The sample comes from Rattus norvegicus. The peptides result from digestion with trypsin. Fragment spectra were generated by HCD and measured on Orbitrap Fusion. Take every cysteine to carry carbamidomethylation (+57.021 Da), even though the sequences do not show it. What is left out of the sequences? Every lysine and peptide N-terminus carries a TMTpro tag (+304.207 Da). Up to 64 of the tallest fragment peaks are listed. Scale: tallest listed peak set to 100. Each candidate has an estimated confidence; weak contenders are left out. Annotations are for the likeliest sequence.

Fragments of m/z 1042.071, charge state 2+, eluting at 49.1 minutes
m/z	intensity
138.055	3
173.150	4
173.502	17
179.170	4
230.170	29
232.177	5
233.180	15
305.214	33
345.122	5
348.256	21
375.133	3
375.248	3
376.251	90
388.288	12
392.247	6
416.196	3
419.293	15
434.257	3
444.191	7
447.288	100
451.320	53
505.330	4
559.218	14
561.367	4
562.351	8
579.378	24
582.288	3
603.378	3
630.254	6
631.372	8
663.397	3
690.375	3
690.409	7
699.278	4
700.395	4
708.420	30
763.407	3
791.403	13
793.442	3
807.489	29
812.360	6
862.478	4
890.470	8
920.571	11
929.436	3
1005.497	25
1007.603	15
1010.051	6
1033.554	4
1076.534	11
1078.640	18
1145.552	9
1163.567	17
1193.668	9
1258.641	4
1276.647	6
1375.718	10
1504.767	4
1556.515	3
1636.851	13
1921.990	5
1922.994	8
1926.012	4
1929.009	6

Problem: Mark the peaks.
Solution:
451.32  y1 +K
579.38  y2 +Q
708.42  y3 +E
807.49  y4 +V
920.57  y5 +I
1007.60  y6 +S
1078.64  y7 +A
1193.67  y8 +D
1636.85  y12
376.25  b1 +A
447.29  b2 +A
631.37  b4 +PS
791.40  b5 +C
890.47  b6 +V
1005.50  b7 +D
1076.53  b8 +A
1163.57  b9 +S
1276.65  b10 +I
1375.72  b11 +V
1504.77  b12 +E
561.37  y2-H2O
562.35  y2-NH3
690.41  y3-H2O
1145.55  b9-H2O
1258.64  b10-H2O
348.26  a1
419.29  a2
603.38  a4
763.41  a5
862.48  a6
1033.55  parent-NH3 2+
345.12  int(PSC)
375.13  int(CVD)
444.19  int(PSCV)
559.22  int(PSCVD)
630.25  int(PSCVDA)
305.21  cleaved tag

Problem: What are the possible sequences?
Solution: {"AAPSCVDASIVEQK": "very high"}